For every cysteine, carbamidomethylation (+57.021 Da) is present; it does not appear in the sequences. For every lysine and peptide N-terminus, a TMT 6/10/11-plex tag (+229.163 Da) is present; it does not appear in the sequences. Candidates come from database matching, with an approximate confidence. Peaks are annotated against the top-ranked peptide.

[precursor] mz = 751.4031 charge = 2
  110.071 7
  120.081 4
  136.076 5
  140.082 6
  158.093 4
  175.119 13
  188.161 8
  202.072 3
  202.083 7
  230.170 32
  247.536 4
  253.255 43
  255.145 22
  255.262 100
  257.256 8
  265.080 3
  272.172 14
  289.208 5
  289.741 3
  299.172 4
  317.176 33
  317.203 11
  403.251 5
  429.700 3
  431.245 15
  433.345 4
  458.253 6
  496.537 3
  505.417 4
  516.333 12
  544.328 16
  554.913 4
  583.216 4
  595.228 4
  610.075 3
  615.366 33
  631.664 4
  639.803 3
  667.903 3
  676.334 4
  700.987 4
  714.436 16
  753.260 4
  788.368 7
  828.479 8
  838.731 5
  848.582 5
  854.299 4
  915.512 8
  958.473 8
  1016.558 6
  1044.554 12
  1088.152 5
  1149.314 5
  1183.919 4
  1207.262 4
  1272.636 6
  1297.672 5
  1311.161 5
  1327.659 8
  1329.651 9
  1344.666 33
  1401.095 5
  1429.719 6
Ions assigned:
158.093: y1-NH3
175.119: y1
230.170: cleaved tag
255.145: y2-NH3
272.172: y2
289.208: a1
299.172: int NLA
317.203: b1
403.251: a2
431.245: b2
458.253: y3
516.333: a3
544.328: b3
615.366: b4
714.436: b5
788.368: y6
828.479: b6
915.512: b7
958.473: y8
1016.558: a8
1044.554: b8
Rank 1: SNLAVNSEWPR, probability 99%
Mods: only the fixed ones | Intensity explained: 39% | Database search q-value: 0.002 | Order not fixed by the main ion series: none

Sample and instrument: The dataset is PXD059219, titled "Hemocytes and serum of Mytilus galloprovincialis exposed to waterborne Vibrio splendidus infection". The specimen is from Mytilus galloprovincialis. Enzyme used for proteolysis: trypsin. Measurements were performed with LTQ Orbitrap Elite as the instrument.